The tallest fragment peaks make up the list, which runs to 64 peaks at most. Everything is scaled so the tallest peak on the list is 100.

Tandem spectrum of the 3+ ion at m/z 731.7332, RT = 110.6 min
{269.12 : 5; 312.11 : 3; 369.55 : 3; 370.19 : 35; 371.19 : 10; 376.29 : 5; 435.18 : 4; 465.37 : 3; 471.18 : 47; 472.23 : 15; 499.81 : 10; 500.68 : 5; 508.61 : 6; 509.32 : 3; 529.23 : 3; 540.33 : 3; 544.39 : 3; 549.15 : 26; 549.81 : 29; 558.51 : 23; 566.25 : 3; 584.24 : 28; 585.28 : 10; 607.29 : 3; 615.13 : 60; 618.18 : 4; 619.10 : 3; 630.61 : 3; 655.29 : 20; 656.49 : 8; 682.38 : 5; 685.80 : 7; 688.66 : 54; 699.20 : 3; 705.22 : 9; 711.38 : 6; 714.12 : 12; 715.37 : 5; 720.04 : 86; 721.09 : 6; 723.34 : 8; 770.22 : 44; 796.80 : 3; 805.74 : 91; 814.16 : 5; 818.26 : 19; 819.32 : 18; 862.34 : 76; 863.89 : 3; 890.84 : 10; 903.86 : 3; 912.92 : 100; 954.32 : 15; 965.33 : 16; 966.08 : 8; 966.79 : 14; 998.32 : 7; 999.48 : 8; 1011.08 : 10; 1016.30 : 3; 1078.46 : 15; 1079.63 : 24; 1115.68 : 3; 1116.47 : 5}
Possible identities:
  [TMT6plex]-MLGSPVDSVLFYAITTLH | 90%
Calculated monoisotopic mass: 2192.1754 Da; Precursor mass error: +1.1 ppm; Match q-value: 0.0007; Termini: one end was not made by the enzyme
Assigned peaks: b15++ = 912.92; b13++ = 805.74; b14++ = 862.34; b10++ = 615.13; b11++ = 688.66; y4 = 471.18; b12++ = 770.22; y3 = 370.19; y5 = 584.24; b9-H2O++ = 549.15; b9++ = 558.51; y6 = 655.29; y7 = 818.26; y8 = 965.33; y9 = 1078.46; y4 iso1 = 472.23; y3 iso1 = 371.19; y5 iso1 = 585.28; y2 = 269.12; b4 = 618.18; y5-H2O = 566.25; b8 = 1016.30

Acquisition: Organism(s): Homo sapiens. Recorded for this sample: material: cells (streptavidin-enriched proximity-labeled proteins); genotype: doxycycline-inducible AT1R-APEX overexpression; extract: biotin-streptavidin enrichment; method: TMT multiplexed labeling, Orbitrap. The enzyme used for digestion was trypsin. Dissociation method: CID. Fragment m/z values are accurate only to about 0.5.